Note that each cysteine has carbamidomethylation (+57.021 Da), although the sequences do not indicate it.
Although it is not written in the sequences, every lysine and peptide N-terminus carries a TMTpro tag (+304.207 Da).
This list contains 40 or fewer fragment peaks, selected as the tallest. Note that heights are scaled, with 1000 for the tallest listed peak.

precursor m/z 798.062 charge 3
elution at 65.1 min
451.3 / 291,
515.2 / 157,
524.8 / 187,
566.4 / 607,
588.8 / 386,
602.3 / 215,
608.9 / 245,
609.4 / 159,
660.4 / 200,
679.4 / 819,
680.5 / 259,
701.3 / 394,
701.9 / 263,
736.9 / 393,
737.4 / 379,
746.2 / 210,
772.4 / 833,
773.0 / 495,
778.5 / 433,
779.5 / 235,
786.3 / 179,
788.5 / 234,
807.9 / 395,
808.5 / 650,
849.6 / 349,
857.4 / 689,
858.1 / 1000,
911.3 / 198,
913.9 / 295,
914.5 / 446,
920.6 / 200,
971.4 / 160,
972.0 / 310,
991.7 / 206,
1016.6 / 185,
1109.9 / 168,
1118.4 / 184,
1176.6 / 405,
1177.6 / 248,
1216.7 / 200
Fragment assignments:
mz,ion
515.2,y5
602.3,y6
911.3,y9
746.2,y14(2+)
660.4,b3
788.5,b4
451.3,b5(2+)
1109.9,b18(2+)
1016.6,b6 or b16(2+)
Proposed peptides:
1. ELIQIDTSNYGDHSGPGER, 0.90
Calculated monoisotopic mass: 2391.1627 Da
Cleavages seen: 7 of 18

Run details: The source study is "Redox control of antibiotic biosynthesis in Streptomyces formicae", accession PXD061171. Sample: Streptomyces formicae. Conditions of this sample: material: whole-cell biomass; medium: SFM agar; time: 5 days growth. Proteins were proteolysed with trypsin. Mass spectrometer: Orbitrap Eclipse. Fragmentation method: CID. Fragment m/z values are accurate only to about 0.5.